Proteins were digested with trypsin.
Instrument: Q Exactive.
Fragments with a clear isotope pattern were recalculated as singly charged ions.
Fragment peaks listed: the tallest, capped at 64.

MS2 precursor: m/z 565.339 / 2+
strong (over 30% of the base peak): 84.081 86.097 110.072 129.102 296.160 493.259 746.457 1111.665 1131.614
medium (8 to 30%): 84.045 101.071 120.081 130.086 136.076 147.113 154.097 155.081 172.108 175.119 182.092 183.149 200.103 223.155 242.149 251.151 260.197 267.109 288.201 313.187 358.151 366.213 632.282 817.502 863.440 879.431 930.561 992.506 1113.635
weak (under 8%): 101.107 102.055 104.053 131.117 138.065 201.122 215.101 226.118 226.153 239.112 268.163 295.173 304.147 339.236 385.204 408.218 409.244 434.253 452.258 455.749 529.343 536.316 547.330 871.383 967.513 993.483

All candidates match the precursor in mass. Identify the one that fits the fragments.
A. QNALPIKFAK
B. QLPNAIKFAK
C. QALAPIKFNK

Candidate C: QALAPIKFNK. Counting the matched b and y ions gives 1 for A, 2 for B and 9 for C.

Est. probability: 99%
Interpreted peaks: 86.097 -> imm. L/I, 129.102 -> y1-H2O, 746.457 -> y6, 84.081 -> imm. K-NH3, 296.160 -> b3-NH3, 147.113 -> y1, 120.081 -> imm. F, 200.103 -> b2, 130.086 -> y1-NH3, 84.045 -> imm. Q-NH3, 182.092 -> b2-H2O, 172.108 -> a2, 101.071 -> a1, 313.187 -> b3, 930.561 -> y8, 366.213 -> b4-H2O, 817.502 -> y7, 295.173 -> b3-H2O, 536.316 -> y4, 408.218 -> y3, 101.107 -> imm. K, 409.244 -> y7++